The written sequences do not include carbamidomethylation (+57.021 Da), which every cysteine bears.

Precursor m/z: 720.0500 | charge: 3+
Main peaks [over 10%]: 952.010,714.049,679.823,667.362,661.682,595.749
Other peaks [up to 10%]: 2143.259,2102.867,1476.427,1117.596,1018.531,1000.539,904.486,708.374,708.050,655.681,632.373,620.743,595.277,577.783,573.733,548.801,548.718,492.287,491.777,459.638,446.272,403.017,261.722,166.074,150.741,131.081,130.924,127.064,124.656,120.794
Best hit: ASPPITHHSIVNGQSSVLSAR (strong, 90%)
PTMs: none | Elemental formula: C92H152N30O30 | Error: -0.4 ppm | Intensity explained: 60% | Taxon: Homo sapiens | Measured neutral mass: 2157.128 Da
Assignments: 131.081 is a2, 446.272 is y4, 632.373 is y6, 667.362 is y19+++, 714.049 is parent-H2O+++, 904.486 is y9, 952.010 is y18++, 1000.539 is y19++, 1018.531 is y10, 1117.596 is y11

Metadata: The sample was taken from Homo sapiens. Cleaved with trypsin. Fragmentation: HCD.